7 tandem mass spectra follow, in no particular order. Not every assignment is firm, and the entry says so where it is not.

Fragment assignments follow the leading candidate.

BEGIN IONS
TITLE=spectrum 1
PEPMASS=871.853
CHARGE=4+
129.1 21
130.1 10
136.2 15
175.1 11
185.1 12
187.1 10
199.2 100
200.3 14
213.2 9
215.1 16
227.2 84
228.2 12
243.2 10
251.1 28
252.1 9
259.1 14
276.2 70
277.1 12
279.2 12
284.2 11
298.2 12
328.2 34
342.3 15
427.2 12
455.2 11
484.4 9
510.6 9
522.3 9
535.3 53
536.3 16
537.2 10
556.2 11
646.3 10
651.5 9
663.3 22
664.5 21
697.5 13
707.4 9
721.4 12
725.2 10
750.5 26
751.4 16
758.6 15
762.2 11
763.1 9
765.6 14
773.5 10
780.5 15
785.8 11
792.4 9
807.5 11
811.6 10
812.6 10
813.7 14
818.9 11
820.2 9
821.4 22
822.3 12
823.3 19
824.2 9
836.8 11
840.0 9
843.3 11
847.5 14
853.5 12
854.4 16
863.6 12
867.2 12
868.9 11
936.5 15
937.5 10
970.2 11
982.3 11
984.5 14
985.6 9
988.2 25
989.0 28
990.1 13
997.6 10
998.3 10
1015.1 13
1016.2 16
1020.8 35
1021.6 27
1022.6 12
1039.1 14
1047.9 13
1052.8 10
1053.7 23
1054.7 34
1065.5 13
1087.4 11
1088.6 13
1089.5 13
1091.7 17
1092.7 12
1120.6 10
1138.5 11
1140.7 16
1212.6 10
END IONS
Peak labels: 175.1 (y1+ +R); 276.2 (y2+ +T); 535.3 (y5+ +GSD); 663.3 (y6+ +Q); 750.5 (y7+ +S); 821.4 (y8+ +A); 936.5 (y9+ +D); 1065.5 (y10+ +E); 1212.6 (y11+ +F); 1140.7 (y19++); 1020.8 (y25+++); 227.2 (b2+ +LL); 328.2 (b3+ +T); 259.1 (y2-NH3+); 646.3 (y6-NH3+); 522.3 (b5-H2O+); 199.2 (a2+); 536.3 (y5+ isotope); 751.4 (y7+ isotope); 822.3 (y8+ isotope); 937.5 (y9+ isotope)
Putative peptide: LLTPDEIKQS[+79.9663]PDEFC[+57.0215]HS[+79.9663]DFEDASQGSDTR (0.85); alternatively LLT[+79.9663]PDEIKQS[+79.9663]PDEFC[+57.0215]HSDFEDASQGSDTR (0.05)
Calculated monoisotopic mass: 3483.3851 Da; Cleavages seen: 13 of 28; Source protein: BTB/POZ domain-containing protein KCTD16 (KCTD16, Q68DU8); Species: Homo sapiens

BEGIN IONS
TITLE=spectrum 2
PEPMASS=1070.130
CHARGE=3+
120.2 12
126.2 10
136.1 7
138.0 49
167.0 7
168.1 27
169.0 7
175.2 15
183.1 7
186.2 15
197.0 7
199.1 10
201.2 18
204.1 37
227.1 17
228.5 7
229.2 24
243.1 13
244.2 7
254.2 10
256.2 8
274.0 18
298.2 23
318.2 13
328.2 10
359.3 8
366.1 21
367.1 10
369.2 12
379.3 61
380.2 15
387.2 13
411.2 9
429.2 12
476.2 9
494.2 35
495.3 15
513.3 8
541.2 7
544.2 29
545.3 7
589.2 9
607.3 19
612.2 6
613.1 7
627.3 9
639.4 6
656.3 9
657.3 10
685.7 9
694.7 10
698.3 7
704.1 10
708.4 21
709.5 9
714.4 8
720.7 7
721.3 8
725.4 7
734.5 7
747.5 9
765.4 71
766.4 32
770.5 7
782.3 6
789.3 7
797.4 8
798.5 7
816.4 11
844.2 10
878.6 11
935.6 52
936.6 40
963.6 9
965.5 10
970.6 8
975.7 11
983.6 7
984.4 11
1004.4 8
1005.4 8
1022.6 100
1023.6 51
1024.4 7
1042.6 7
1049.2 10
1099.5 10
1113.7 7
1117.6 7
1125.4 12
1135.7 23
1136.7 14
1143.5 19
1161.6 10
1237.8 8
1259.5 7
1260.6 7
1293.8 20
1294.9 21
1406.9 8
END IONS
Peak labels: 175.2 (y1+ +R); 379.3 (y3+ +GF); 494.2 (y4+ +D); 607.3 (y5+ +L); 708.4 (y6+ +T); 765.4 (y7+ +G); 878.6 (y8+ +I); 935.6 (y9+ +G); 1022.6 (y10+ +S); 1135.7 (y11+ +L); 1293.8 (y13+ +GT); 704.1 (y14++ +L); 975.7 (y19++); 229.2 (b2+ +EV); 328.2 (b3+ +V); 429.2 (b4+ +T); 725.4 (b6+ +S[+79.9663]E); 984.4 (b9+ +DGS); 1099.5 (b10+ +D); 1259.5 (b11+ +C[+57.0215]); 747.5 (y7-H2O+); 411.2 (b4-H2O+); 627.3 (b6-H3PO4+); 1161.6 (b11-H3PO4+); 201.2 (a2+); 1406.9 (y14+ or b27-H2O++); 120.2 (immonium F); 380.2 (y3+ isotope); 495.3 (y4+ isotope); 709.5 (y6+ isotope); 766.4 (y7+ isotope); 936.6 (y9+ isotope); 1023.6 (y10+ isotope); 1136.7 (y11+ isotope); 1260.6 (b11+ isotope)
Putative peptide: EVVTS[+79.9663]EDGSDC[+57.0215]PEAMDLGTLSGIGTLDGFR (0.65); alternatively EVVTSEDGS[+79.9663]DC[+57.0215]PEAMDLGTLSGIGTLDGFR (0.30); alternatively EVVT[+79.9663]SEDGSDC[+57.0215]PEAMDLGTLSGIGTLDGFR (0.05)
Source protein: Fibrinogen alpha chain (FGA, P02671); Species: Homo sapiens

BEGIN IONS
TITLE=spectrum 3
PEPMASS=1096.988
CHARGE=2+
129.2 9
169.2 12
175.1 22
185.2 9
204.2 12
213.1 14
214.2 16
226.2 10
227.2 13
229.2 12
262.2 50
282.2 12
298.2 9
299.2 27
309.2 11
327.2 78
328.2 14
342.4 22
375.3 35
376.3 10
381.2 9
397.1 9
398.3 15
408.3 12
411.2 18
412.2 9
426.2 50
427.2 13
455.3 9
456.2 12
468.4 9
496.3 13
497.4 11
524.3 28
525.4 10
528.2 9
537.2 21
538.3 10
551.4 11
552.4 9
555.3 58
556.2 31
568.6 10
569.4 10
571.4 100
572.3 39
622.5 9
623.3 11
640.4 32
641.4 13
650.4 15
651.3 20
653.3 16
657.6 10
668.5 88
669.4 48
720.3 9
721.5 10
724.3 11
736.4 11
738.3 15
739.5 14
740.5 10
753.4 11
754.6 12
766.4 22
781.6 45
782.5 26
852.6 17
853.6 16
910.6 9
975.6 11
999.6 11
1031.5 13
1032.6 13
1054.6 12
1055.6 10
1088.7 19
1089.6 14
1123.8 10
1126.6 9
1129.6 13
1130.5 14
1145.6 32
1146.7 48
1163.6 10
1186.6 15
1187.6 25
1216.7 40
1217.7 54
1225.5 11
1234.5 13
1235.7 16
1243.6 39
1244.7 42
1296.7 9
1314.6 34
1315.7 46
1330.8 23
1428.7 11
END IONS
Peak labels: 175.1 (y1+ +R); 262.2 (y2+ +S); 375.3 (y3+ +L); 571.4 (y5+ +PV); 1129.6 (y10+); 1186.6 (y11+ +G); 1243.6 (y12+ +G); 622.5 (y12++); 1314.6 (y13+ +A); 524.3 (b5+); 653.3 (b6+ +E); 766.4 (b7+ +L); 640.4 (y6-H3PO4+); 1031.5 (y10-H3PO4+); 1145.6 (y12-H3PO4+); 1225.5 (y12-H2O+); 1216.7 (y13-H3PO4+); 327.2 (b4-H3PO4+); 426.2 (b5-H3PO4+); 555.3 (b6-H3PO4+); 668.5 (b7-H3PO4+); 781.6 (b8-H3PO4+); 852.6 (b9-H3PO4+); 397.1 (a4+); 496.3 (a5+); 738.3 (y6+ or a7+); 376.3 (y3+ isotope); 427.2 (b5-H3PO4+ isotope); 525.4 (b5+ isotope); 572.3 (y5+ isotope); 641.4 (y6-H3PO4+ isotope); 669.4 (b7-H3PO4+ isotope); 782.5 (b8-H3PO4+ isotope)
Putative peptide: S[+79.9663]GSIVELIAGGGSSC[+57.0215]S[+79.9663]PVLSR (0.50); alternatively SGS[+79.9663]IVELIAGGGSSC[+57.0215]S[+79.9663]PVLSR (0.45)
Source protein: Huntingtin (HTT, P42858); Species: Homo sapiens

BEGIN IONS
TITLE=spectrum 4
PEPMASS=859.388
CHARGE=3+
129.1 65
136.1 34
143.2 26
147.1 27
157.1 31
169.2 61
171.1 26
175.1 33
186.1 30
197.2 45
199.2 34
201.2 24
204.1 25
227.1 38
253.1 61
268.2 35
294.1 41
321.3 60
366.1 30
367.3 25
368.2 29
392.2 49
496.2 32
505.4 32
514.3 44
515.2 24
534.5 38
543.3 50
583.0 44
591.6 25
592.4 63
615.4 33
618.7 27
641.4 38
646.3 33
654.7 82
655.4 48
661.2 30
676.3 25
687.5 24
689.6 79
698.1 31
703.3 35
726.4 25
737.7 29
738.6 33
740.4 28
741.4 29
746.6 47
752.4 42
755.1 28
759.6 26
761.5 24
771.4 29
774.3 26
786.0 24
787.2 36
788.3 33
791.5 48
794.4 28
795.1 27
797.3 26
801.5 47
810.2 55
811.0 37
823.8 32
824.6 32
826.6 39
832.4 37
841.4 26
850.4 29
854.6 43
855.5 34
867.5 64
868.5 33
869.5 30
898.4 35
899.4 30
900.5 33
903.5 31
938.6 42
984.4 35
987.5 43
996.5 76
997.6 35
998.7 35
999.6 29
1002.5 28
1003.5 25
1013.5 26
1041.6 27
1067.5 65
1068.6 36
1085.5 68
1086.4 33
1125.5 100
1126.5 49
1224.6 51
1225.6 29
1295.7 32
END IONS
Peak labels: 147.1 (y1+ +K); 321.3 (y3+ +SS); 392.2 (y4+ +A); 505.4 (y5+ +L); 592.4 (y6+ +S); 752.4 (y7+ +C[+57.0215]); 867.5 (y8+ +D); 996.5 (y9+ +E); 1125.5 (y10+ +E); 1224.6 (y11+ +V); 1295.7 (y12+ +A); 698.1 (y13++ +V); 746.6 (y14++ +P); 797.3 (y15++ +T); 854.6 (y16++ +D); 186.1 (b2+ +KG); 741.4 (b7+); 984.4 (b9+ +QD); 1085.5 (b10+ +T); 641.4 (b12++ +PV); 726.4 (b14++ +AV); 850.4 (y8-NH3+); 368.2 (b4-H3PO4+); 771.4 (b8-H3PO4+); 841.4 (a8+); 987.5 (b10-H3PO4+ or b19-H3PO4++); 868.5 (y8+ isotope); 997.6 (y9+ isotope); 1086.4 (b10+ isotope); 1126.5 (y10+ isotope); 1225.6 (y11+ isotope)
Putative peptide: KGS[+79.9663]ISSTQDTPVAVEEDC[+57.0215]SLASSK (0.40); alternatively KGSIS[+79.9663]STQDTPVAVEEDC[+57.0215]SLASSK (0.35); alternatively KGSISS[+79.9663]TQDTPVAVEEDC[+57.0215]SLASSK (0.20); alternatively KGSISST[+79.9663]QDTPVAVEEDC[+57.0215]SLASSK (0.05)
Source protein: Membrane-associated phosphatidylinositol transfer protein 3 (PITPNM3, Q9BZ71); Species: Homo sapiens

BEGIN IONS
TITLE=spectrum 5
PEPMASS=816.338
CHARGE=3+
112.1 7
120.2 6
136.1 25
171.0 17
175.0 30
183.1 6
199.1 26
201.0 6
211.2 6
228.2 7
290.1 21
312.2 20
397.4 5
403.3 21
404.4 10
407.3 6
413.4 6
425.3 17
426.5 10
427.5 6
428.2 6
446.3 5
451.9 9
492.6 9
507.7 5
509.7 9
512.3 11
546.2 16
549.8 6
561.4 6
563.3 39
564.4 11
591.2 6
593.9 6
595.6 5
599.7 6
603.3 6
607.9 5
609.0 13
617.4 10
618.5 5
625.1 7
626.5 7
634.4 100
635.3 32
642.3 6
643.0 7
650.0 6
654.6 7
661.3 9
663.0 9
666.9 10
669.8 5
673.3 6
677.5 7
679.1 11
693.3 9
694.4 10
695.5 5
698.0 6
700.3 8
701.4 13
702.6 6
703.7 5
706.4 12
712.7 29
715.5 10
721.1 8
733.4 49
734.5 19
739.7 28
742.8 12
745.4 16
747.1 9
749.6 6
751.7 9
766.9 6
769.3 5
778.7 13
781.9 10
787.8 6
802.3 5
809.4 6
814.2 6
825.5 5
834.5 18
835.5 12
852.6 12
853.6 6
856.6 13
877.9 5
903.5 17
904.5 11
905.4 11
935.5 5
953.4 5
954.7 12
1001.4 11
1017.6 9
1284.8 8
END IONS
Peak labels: 175.0 (y1+ +R); 290.1 (y2+ +D); 403.3 (y3+ +I); 563.3 (y4+ +C[+57.0215]); 634.4 (y5+ +A); 733.4 (y6+ +V); 834.5 (y7+ +T); 1001.4 (y8+ +S[+79.9663]); 749.6 (y12++); 199.1 (b2+ +TP); 312.2 (b3+ +L); 425.3 (b4+ +L); 512.3 (b5+ +S); 666.9 (b12++); 546.2 (y4-NH3+); 903.5 (y8-H3PO4+); 1017.6 (y9-H3PO4+); 650.0 (y11-H3PO4++); 700.3 (y12-H3PO4++); 407.3 (b4-H2O+); 694.4 (b7-H2O+); 852.6 (b9-H3PO4+); 171.0 (a2+); 564.4 (y4+ isotope); 635.3 (y5+ isotope); 695.5 (b7-H2O+ isotope); 734.5 (y6+ isotope); 835.5 (y7+ isotope); 853.6 (b9-H3PO4+ isotope); 904.5 (y8-H3PO4+ isotope)
Putative peptide: TPLLSSLS[+79.9663]ATS[+79.9663]NNS[+79.9663]TVAC[+57.0215]IDR (0.45); alternatively TPLLSS[+79.9663]LSATS[+79.9663]NNS[+79.9663]TVAC[+57.0215]IDR (0.30); alternatively TPLLS[+79.9663]SLSATS[+79.9663]NNS[+79.9663]TVAC[+57.0215]IDR (0.05); alternatively TPLLSSLS[+79.9663]AT[+79.9663]SNNS[+79.9663]TVAC[+57.0215]IDR (0.05)
Source protein: Epidermal growth factor receptor (EGFR, P00533); Species: Homo sapiens

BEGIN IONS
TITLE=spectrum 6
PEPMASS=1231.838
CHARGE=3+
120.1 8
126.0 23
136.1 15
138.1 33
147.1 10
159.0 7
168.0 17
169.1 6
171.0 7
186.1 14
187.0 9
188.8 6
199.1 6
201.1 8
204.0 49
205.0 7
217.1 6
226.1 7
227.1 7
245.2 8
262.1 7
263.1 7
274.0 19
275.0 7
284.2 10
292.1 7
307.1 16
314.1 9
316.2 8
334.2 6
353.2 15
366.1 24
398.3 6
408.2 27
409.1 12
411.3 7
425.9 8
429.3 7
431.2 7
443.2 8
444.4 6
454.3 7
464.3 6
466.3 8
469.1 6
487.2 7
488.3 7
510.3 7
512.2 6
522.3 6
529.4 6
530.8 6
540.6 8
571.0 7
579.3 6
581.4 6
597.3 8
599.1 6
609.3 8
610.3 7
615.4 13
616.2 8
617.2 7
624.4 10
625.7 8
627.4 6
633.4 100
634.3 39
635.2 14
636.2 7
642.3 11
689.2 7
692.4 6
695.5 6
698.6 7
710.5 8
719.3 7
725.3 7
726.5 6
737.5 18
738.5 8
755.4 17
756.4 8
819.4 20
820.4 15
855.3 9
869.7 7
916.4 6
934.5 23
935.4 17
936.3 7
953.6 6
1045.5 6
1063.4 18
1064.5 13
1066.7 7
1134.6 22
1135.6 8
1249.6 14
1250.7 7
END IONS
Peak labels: 147.1 (y1+ +K); 307.1 (y2+ +C[+57.0215]); 408.2 (y3+ +T); 633.4 (y5+ +PQ); 819.4 (y7+ +GE); 934.5 (y8+ +D); 1063.4 (y9+ +E); 1134.6 (y10+ +A); 1249.6 (y11+ +D); 284.2 (b3+ +GLL); 529.4 (b6+ +GTS); 642.3 (b7+ +L); 755.4 (b8+ +L); 615.4 (y5-H2O+); 916.4 (y8-H2O+); 1045.5 (y9-H2O+); 624.4 (b7-H2O+); 737.5 (b8-H2O+); 1066.7 (b11-H3PO4+); 120.1 (immonium F); 136.1 (immonium Y); 634.3 (y5+ isotope); 738.5 (b8-H2O+ isotope); 756.4 (b8+ isotope); 935.4 (y8+ isotope); 1064.5 (y9+ isotope); 1135.6 (y10+ isotope); 1250.7 (y11+ isotope)
Putative peptide: GLLGTSLLLDT[+79.9663]VES[+79.9663]ESDDEYFDAEDGEPQTC[+57.0215]K (0.25); alternatively GLLGTSLLLDTVES[+79.9663]ES[+79.9663]DDEYFDAEDGEPQTC[+57.0215]K (0.25); alternatively GLLGTSLLLDT[+79.9663]VESES[+79.9663]DDEYFDAEDGEPQTC[+57.0215]K (0.20); alternatively GLLGTSLLLDTVES[+79.9663]ESDDEY[+79.9663]FDAEDGEPQTC[+57.0215]K (0.10)
Source protein: Intermembrane lipid transfer protein VPS13C (VPS13C, Q709C8); Species: Homo sapiens

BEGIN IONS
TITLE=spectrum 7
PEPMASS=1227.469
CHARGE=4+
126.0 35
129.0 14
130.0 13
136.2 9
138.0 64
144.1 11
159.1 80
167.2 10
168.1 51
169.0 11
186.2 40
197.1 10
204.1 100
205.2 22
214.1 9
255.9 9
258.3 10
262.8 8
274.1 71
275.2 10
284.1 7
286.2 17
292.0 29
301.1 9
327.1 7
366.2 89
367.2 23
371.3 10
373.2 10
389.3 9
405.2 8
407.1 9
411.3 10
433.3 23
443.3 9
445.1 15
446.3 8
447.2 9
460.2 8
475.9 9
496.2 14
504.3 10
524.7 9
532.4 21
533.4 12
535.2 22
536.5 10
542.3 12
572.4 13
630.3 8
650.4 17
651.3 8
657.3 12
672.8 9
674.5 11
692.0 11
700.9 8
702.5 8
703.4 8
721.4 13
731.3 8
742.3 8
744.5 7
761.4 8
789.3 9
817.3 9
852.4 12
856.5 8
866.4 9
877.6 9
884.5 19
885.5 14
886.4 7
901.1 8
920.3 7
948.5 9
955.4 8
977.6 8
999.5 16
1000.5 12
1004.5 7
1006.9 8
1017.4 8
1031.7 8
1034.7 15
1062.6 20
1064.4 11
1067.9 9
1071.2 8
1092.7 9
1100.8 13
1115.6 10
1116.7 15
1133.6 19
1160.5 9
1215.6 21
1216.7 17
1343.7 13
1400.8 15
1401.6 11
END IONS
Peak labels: nothing assigned
Putative peptide: unassigned

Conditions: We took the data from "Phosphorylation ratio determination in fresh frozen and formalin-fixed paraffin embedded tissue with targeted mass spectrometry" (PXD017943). The sample originates from Homo sapiens. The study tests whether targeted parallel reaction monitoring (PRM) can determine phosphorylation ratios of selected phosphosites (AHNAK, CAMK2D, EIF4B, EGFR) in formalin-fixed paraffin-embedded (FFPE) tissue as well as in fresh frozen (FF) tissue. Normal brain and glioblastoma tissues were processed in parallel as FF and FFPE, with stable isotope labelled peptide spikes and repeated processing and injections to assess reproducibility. Tandem mass spectra were obtained on Orbitrap Fusion Lumos. Low-resolution MS/MS; allow 0.5 m/z on fragment masses.